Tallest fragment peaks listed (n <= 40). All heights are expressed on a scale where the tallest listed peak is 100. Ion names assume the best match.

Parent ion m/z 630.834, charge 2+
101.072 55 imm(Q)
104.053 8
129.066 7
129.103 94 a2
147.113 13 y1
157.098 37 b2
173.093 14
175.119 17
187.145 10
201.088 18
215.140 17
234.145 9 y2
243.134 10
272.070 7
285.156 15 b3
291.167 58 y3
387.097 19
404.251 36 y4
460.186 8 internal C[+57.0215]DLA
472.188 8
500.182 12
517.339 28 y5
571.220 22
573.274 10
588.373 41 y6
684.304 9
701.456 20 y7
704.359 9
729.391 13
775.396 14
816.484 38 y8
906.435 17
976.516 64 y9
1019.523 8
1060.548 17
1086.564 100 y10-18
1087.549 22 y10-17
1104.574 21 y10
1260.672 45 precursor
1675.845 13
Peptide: GVQC[+57.0215]DLALIGSK (confident, 99%)
Calculated monoisotopic mass: 1259.6544 Da
Explained intensity: 72%
Bonds covered: 10 of 11
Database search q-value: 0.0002
Precursor neutral mass: 1259.653 Da
Stretches of unproven order: G1-V2

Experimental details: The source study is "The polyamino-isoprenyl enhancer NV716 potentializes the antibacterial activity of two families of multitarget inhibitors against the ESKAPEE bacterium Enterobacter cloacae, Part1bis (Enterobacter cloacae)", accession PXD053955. Species: Enterobacter cloacae. Conditions of this sample: strain: ATCC 23355; material: cell lysate; extract: streptavidin enrichment of click-labelled proteins. The peptides come from proteins digested with trypsin. MS/MS acquired on Q Exactive Plus. Charge deconvolution was applied to those fragments whose charge was readable.